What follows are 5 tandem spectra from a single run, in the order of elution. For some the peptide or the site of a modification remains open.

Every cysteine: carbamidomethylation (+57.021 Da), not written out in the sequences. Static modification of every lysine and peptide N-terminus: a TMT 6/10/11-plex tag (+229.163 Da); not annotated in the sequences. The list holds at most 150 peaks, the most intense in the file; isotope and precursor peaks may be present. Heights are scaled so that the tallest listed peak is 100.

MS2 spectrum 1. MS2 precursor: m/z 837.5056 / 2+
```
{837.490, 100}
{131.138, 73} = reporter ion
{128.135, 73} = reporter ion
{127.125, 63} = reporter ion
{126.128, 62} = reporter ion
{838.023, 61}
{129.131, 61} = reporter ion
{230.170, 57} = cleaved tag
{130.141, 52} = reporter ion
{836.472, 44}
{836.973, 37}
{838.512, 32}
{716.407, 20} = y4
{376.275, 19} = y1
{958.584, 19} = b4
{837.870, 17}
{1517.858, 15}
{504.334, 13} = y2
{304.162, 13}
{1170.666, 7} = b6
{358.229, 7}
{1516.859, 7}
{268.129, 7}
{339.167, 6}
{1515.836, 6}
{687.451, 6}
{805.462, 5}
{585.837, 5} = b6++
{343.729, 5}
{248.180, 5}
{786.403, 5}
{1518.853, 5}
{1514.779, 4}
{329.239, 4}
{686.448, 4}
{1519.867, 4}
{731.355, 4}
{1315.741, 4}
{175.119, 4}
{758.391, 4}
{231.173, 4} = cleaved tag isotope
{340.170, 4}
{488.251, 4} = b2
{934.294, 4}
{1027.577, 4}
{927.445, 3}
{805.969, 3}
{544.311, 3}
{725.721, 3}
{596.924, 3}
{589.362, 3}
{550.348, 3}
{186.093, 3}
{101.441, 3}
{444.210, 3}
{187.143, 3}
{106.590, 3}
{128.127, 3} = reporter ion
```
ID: EELKPDQK
Estimated confidence: 0.90

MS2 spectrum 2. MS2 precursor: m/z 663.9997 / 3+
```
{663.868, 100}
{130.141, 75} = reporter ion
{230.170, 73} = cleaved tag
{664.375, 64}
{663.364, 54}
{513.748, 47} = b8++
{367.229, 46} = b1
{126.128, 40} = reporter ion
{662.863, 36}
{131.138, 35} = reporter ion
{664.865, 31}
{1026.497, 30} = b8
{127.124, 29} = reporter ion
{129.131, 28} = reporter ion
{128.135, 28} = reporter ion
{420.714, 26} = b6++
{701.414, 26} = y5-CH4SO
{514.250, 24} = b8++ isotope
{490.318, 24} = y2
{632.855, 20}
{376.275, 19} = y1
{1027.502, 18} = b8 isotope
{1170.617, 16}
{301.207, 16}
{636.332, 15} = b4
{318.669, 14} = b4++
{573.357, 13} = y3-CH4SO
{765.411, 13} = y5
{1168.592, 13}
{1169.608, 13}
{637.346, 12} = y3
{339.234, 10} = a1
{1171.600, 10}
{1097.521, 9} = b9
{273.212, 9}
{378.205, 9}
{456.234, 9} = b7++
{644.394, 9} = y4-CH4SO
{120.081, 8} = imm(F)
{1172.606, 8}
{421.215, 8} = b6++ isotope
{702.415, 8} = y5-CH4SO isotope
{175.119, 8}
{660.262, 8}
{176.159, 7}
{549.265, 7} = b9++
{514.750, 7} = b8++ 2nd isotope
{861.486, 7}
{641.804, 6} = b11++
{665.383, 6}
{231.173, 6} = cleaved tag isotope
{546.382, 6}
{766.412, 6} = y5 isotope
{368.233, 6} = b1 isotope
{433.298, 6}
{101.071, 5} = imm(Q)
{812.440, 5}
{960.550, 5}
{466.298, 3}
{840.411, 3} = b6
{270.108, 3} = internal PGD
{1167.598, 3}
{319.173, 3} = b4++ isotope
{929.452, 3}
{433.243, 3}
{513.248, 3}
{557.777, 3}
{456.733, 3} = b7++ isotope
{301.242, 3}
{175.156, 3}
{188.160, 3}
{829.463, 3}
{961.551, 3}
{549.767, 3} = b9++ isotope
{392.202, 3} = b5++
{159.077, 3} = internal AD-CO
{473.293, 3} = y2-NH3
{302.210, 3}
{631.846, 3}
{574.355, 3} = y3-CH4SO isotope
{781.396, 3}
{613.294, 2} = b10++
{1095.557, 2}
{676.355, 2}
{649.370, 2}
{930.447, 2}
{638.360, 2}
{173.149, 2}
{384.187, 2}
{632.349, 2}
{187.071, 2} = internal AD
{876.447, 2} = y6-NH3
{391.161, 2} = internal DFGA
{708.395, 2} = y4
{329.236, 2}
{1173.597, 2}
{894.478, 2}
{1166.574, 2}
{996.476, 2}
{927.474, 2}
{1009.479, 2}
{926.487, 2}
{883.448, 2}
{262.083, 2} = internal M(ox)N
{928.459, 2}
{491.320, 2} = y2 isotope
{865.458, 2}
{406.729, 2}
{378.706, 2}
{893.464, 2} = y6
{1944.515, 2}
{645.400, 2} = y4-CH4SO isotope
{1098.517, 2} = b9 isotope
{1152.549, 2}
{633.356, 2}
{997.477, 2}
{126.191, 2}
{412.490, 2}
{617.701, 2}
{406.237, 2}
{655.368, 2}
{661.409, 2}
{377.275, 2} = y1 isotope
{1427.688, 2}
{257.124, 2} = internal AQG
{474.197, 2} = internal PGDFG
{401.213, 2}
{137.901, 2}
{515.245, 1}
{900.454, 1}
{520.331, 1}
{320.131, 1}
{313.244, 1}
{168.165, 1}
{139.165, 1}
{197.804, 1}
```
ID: HPGDFGADAQGAM(ox)NK
Estimated confidence: 0.99

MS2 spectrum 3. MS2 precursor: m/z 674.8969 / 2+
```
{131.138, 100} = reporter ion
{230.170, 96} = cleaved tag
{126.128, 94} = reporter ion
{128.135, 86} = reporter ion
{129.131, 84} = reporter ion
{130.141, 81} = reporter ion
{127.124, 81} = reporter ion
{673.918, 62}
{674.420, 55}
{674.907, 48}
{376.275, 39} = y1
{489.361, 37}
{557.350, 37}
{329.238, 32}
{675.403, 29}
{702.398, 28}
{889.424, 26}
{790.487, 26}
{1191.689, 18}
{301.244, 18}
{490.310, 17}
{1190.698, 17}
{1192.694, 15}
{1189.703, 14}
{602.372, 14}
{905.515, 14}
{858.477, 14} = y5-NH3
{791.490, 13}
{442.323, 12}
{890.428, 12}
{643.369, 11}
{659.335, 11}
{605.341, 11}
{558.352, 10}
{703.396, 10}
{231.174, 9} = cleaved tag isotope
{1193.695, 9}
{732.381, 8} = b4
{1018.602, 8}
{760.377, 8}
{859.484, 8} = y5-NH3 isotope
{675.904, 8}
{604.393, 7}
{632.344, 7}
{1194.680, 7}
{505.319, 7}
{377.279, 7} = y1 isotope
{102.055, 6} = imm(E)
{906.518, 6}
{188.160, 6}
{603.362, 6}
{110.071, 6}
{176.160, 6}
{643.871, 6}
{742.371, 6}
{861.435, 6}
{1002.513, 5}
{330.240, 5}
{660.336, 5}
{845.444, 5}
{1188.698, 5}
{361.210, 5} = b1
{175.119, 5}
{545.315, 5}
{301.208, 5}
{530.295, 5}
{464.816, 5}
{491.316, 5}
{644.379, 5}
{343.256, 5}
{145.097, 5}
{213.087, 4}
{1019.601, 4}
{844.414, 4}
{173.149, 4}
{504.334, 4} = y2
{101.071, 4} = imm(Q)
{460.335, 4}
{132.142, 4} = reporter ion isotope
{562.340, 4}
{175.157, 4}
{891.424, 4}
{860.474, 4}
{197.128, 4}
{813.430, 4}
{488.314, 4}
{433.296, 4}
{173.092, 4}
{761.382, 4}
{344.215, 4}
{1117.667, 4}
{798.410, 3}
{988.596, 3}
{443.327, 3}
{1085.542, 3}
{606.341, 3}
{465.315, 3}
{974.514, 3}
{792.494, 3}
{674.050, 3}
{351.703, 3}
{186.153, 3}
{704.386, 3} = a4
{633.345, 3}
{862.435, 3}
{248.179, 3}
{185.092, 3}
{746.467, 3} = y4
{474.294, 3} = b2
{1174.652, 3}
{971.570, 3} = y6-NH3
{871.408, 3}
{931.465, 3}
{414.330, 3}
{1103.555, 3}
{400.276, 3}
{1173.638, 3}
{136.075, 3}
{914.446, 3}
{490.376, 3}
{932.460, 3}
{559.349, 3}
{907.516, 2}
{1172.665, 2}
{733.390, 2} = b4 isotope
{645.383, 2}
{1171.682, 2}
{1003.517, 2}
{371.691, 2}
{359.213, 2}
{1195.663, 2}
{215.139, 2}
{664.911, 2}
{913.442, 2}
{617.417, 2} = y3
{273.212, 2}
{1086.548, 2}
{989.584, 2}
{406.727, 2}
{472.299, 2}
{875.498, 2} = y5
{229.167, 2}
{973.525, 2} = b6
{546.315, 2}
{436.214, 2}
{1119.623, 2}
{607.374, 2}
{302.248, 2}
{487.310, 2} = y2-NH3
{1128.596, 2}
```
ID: MLEEIQK
Estimated confidence: 0.85

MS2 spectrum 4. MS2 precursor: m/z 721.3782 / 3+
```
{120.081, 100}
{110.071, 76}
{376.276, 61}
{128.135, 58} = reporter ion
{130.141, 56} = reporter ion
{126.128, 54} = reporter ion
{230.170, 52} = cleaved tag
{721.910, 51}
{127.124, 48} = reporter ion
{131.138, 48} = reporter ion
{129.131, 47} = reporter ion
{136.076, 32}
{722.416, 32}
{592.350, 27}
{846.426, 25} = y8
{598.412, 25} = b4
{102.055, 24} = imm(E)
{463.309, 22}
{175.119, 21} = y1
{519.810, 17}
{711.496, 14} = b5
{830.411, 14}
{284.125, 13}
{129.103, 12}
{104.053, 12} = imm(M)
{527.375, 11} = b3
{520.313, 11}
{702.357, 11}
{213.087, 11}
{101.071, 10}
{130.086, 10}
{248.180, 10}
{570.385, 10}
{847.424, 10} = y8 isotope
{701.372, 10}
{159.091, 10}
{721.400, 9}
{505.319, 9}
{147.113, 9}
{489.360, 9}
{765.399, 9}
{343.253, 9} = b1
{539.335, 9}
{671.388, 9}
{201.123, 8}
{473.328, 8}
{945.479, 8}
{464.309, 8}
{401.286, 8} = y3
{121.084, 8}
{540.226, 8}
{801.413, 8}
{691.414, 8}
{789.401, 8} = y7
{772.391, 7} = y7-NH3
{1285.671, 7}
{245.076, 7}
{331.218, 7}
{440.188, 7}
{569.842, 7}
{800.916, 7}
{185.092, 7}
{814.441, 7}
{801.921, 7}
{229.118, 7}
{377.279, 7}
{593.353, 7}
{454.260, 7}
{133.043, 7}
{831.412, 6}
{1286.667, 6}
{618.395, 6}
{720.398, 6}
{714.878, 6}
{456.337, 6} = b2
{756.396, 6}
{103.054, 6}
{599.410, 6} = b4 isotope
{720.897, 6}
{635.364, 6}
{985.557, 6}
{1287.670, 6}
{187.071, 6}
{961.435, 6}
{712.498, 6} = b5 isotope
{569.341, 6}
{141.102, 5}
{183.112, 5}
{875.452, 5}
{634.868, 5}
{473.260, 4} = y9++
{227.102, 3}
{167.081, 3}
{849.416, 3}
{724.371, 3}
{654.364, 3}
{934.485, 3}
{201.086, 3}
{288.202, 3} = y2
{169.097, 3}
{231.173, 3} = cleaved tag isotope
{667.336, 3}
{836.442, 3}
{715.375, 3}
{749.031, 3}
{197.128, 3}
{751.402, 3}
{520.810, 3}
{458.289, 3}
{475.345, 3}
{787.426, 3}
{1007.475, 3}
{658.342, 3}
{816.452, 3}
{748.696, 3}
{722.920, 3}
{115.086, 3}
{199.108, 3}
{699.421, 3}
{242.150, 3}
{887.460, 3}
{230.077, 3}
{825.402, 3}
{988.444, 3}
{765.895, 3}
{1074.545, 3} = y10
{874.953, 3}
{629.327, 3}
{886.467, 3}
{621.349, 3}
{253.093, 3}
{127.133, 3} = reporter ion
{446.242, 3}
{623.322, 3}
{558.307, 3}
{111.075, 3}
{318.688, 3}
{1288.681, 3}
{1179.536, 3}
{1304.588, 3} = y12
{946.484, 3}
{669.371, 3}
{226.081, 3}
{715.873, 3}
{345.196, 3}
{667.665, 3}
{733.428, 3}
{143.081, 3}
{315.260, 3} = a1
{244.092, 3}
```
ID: LLAALM(ox)DDEVGSGEDLLR
Estimated confidence: 0.99

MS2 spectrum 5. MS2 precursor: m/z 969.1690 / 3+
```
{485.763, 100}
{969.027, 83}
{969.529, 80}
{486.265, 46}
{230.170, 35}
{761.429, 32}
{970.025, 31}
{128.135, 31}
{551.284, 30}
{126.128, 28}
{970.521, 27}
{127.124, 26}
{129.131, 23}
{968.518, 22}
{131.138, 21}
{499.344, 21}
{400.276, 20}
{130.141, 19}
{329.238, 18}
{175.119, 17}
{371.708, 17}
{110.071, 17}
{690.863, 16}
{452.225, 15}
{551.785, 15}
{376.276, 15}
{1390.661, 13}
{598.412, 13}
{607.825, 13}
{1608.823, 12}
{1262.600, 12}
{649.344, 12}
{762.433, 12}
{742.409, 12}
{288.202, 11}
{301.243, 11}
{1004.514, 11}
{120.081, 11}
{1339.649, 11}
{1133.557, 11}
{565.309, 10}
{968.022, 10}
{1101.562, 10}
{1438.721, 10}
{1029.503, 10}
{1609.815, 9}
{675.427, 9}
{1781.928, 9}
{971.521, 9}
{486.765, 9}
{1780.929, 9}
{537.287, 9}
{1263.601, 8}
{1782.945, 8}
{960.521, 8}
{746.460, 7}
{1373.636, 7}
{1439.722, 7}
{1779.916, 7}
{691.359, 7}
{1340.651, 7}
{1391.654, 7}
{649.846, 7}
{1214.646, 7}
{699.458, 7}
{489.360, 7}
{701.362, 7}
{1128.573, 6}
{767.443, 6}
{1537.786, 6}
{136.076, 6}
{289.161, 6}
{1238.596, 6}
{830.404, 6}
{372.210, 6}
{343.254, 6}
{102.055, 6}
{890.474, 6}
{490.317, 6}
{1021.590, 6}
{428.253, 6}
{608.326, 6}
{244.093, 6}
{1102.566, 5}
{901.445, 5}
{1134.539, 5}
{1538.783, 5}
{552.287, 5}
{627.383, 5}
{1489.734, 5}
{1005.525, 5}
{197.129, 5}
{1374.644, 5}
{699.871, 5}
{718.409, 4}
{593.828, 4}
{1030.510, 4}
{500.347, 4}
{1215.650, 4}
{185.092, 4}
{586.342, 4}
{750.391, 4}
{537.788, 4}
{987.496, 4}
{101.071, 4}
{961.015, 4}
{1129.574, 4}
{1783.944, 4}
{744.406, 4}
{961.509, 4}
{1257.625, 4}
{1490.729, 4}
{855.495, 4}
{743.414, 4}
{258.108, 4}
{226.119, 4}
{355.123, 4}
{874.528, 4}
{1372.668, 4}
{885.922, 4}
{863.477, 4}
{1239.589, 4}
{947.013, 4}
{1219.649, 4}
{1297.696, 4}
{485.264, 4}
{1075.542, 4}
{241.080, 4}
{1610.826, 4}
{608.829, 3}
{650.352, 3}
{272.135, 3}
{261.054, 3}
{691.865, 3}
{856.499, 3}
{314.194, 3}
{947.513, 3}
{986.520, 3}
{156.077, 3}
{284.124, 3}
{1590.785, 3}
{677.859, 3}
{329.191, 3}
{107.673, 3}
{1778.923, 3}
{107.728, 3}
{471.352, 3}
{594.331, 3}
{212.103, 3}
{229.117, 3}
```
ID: unknown

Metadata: The sample was taken from Homo sapiens. Sample details: run type: fraction series; material: synovial tissue; mixed groups: rheumatoid arthritis pools and osteoarthritis pools; extract: high pH reversed-phase peptide fraction. Enzyme used for proteolysis: trypsin. Acquired on Q Exactive with HCD.